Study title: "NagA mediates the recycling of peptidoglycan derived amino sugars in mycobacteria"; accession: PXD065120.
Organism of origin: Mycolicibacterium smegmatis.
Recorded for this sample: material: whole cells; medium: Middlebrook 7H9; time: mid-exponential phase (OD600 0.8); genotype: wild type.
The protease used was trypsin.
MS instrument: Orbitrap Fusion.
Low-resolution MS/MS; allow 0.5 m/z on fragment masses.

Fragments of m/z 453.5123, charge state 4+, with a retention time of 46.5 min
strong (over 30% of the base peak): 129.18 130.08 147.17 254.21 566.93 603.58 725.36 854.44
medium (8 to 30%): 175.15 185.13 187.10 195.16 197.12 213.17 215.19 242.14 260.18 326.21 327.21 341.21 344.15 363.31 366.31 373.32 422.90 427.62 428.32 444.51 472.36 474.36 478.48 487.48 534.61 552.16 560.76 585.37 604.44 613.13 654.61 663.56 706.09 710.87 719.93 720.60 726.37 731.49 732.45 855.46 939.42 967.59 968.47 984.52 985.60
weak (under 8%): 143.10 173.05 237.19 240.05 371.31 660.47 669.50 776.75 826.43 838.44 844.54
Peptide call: LPRPTTGDELKETLLK
Estimated confidence: near certain
Other possibilities: none
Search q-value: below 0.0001
Protein's organism: Mycolicibacterium smegmatis
Precursor neutral mass: 1810.020 Da
Explained peaks: 129.18 y1-H2O; 566.93 y15+++; 147.17 y1; 603.58 y5; 731.49 y6; 967.59 b9; 260.18 y2; 474.36 y4; 719.93 b13++; 585.37 y5-H2O; 534.61 y14+++; 422.90 y7++; 366.31 y6++; 710.87 b13-H2O++; 732.45 y6 13C; 487.48 y8++; 373.32 y3; 826.43 y7-H2O; 669.50 b12++; 660.47 b12-H2O++; 838.44 b8; 844.54 y7; 776.75 b14++